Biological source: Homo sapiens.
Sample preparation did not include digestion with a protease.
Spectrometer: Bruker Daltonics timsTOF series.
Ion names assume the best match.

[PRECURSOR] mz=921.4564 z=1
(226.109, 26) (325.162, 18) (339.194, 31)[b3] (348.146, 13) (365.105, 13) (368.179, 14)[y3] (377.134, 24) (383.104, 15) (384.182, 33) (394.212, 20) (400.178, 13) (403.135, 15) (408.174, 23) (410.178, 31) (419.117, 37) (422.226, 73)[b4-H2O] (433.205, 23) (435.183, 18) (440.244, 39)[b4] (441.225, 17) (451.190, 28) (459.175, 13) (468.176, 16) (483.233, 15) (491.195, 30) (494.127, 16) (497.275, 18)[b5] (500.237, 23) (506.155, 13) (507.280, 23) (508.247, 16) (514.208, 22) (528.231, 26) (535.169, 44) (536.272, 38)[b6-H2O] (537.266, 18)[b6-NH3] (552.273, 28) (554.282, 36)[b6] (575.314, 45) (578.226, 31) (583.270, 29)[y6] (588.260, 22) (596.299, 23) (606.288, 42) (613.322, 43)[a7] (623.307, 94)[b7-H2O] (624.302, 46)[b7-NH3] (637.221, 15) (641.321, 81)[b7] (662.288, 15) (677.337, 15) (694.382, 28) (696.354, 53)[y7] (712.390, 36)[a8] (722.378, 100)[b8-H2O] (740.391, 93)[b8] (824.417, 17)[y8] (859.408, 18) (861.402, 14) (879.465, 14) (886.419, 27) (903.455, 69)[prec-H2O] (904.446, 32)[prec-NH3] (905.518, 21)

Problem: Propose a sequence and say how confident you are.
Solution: {"PQLTGGSVY": "very strong, 99%"}

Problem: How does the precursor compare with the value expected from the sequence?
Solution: We calculate m/z 921.4676, so the error is -12.2 ppm.